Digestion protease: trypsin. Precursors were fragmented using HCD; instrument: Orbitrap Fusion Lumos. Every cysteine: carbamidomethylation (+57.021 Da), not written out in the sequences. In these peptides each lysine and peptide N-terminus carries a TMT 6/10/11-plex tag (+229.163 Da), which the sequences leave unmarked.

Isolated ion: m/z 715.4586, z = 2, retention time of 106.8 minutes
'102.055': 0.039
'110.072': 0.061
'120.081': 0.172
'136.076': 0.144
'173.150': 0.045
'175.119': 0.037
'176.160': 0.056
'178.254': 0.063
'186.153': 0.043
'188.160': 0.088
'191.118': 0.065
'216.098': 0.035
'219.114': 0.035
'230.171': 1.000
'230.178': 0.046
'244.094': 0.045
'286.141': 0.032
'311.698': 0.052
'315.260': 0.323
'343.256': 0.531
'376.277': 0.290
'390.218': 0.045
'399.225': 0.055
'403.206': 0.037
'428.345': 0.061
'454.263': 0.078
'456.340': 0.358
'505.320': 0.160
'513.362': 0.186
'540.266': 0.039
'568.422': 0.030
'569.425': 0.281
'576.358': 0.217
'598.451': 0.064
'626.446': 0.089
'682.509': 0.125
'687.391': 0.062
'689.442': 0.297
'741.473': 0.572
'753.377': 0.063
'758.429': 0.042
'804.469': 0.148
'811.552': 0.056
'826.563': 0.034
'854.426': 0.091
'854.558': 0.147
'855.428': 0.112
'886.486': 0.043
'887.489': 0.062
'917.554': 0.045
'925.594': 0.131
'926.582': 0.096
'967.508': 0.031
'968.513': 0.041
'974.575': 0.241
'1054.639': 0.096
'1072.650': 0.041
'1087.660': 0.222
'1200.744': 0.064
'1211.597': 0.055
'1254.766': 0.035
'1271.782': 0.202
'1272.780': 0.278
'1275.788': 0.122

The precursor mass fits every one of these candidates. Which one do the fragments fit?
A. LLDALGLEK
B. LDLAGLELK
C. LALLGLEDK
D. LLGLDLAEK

Selected: D, LLGLDLAEK.

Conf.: 99%
Assignments:
102.055: immonium E
230.171: tag ion
286.141: internal-GLD
315.260: a1
343.256: b1
376.277: y1
399.225: internal-LGLD
428.345: a2
456.340: b2
505.320: y2
513.362: b3
576.358: y3
598.451: a4
626.446: b4
689.442: y4
741.473: b5
804.469: y5
826.563: a6
854.558: b6
917.554: y6
925.594: b7
974.575: y7
1054.639: b8
1087.660: y8